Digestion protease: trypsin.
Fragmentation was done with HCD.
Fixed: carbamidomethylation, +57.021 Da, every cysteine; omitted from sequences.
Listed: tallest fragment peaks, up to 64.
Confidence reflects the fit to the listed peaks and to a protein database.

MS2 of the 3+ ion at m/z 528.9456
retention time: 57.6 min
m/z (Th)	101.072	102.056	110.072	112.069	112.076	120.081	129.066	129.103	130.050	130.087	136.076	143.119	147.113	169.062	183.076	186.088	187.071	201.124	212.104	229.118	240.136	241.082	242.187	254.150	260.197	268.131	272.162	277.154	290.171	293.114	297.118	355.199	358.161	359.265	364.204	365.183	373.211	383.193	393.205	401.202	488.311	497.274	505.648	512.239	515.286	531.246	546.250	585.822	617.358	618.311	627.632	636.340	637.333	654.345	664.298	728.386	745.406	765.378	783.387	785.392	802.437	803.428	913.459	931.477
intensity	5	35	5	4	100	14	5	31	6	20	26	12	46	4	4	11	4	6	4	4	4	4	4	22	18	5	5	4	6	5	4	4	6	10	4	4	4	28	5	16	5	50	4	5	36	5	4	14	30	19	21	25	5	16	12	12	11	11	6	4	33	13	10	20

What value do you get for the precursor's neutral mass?
The value is 1583.815 Da, the product of (m/z − 1.00728) and 3.

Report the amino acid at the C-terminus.
Lysine, K.

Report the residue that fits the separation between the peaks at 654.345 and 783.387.
The residue mass of glutamate (E) is 129.043, which matches the gap of 129.042.

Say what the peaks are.
Imm-Q 101.072, Imm-E 102.056, y1-H2O 129.103, y1-NH3 130.087, y1 147.113, y2-H2O 242.187, y2 260.197, a2 272.162, internal-KEP 355.199, internal-EEV 358.161, y3 359.265, y6-H2O++ 364.204, y6++ 373.211, b6-H2O++ 383.193, y7-NH3++ 393.205, a3 401.202, y4 488.311, y5 617.358, b5-H2O 636.340, b5 654.345, y6-NH3 728.386, y6 745.406, b6-H2O 765.378, b6 783.387, y7-NH3 785.392, y7 802.437, y8-H2O 913.459, y8 931.477

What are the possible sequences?
(ac)-EKEPKEGQEEVLK
ID confidence: strong
Could also be: EKEPK(ac)EGQEEVLK, very weak
Same sequence; the site is what is uncertain.

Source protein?
SWI/SNF complex subunit SMARCC2 (SMARCC2, Q8TAQ2), residues 824 to 836.